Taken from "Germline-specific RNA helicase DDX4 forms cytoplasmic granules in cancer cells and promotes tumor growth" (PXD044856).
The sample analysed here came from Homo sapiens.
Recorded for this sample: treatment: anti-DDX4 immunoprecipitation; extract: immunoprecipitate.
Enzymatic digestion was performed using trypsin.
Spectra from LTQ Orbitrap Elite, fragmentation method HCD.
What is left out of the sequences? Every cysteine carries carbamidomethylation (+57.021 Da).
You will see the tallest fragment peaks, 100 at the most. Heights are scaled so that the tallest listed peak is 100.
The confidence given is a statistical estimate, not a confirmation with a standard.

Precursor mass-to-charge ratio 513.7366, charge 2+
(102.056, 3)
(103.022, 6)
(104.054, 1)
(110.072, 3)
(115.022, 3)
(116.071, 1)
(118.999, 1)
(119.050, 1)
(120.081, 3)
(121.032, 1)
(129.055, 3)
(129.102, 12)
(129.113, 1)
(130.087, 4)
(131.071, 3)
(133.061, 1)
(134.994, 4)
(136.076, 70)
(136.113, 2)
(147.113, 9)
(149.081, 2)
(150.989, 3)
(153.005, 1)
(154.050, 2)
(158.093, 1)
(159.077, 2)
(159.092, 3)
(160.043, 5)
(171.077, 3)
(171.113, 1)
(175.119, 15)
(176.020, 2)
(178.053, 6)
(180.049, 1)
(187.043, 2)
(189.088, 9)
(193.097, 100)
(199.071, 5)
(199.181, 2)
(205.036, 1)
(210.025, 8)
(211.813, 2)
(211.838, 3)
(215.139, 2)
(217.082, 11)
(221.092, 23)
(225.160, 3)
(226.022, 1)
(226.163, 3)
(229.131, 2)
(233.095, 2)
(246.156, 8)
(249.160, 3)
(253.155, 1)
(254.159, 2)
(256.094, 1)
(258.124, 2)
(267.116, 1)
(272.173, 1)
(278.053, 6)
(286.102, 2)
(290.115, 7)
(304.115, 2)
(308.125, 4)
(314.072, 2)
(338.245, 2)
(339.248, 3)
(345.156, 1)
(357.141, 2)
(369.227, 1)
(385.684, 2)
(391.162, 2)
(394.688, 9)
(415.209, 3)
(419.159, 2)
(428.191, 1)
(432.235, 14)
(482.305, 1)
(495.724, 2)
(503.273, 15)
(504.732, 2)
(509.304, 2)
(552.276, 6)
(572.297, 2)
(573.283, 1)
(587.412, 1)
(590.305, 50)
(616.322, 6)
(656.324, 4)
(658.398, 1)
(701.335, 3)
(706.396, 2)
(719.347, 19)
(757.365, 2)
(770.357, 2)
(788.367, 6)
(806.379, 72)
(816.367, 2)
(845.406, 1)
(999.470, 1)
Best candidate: GYSESAWAR
Probability: 0.99
Runners-up: none
Modifications: none | Chemical formula: C45H63N13O15 | Theoretical neutral mass: 1025.4567 Da | Precursor mass error: +1.9 ppm | Cleavages seen: 7 of 8 | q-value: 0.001 | Source protein: Microtubule cross-linking factor 1 (MTCL1, Q9Y4B5) | Neutral mass: 1025.459 Da
Assignments:
E immonium 102.056
R immonium 129.113
Y immonium 136.076
y1-NH3 158.093
int SA 159.077
W immonium 159.092
y1 175.119
int SE-CO 189.088
a2 193.097
int SE-H2O 199.071
int SE 217.082
b2 221.092
y2-NH3 229.131
y2 246.156
int AW 258.124
int SES-H2O 286.102
b3-H2O 290.115
int SES 304.115
b3 308.125
int SAW 345.156
y7-H2O++ 394.688
y3-NH3 415.209
b4-H2O 419.159
y3 432.235
y4 503.273
p-H2O++ 504.732
y5-H2O 572.297
y5-NH3 573.283
y5 590.305
y6-H2O 701.335
y6 719.347
y7-H2O 788.367
y7 806.379